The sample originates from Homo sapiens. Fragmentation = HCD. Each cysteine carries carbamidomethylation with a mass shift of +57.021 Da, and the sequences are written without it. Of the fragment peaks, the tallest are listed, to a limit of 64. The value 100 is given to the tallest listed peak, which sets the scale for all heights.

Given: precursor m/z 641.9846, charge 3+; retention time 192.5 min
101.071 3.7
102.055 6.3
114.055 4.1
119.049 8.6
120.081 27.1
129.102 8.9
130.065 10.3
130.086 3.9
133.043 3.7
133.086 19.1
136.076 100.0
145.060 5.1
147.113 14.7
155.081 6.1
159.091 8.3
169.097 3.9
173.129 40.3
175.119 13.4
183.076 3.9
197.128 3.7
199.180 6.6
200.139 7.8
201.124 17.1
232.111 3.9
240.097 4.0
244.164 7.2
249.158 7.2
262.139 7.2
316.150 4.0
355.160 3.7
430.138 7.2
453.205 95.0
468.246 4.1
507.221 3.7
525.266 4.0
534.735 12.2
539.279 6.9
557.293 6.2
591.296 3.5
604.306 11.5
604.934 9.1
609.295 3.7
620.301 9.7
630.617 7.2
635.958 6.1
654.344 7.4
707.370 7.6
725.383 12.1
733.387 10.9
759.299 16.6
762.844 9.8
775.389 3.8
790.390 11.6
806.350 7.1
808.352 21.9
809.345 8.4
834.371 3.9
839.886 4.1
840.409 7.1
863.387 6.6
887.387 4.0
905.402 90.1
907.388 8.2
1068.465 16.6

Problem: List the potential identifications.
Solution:
  SLDGLASVLYPGCDTLDK (prob. 99%)

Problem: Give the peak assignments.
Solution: 147.113 y1, 262.139 y2, 591.296 y5, 808.352 y7, 905.402 y8, 453.205 y8++, 1068.465 y9, 534.735 y9++, 201.124 b2, 316.150 b3, 557.293 b6, 129.102 y1-H2O, 130.086 y1-NH3, 887.387 y8-H2O, 355.160 b4-H2O, 468.246 b5-H2O, 539.279 b6-H2O, 725.383 b8-H2O, 173.129 a2, 155.081 PG internal, 430.138 PGCD internal, 133.043 imm C(cam), 136.076 imm Y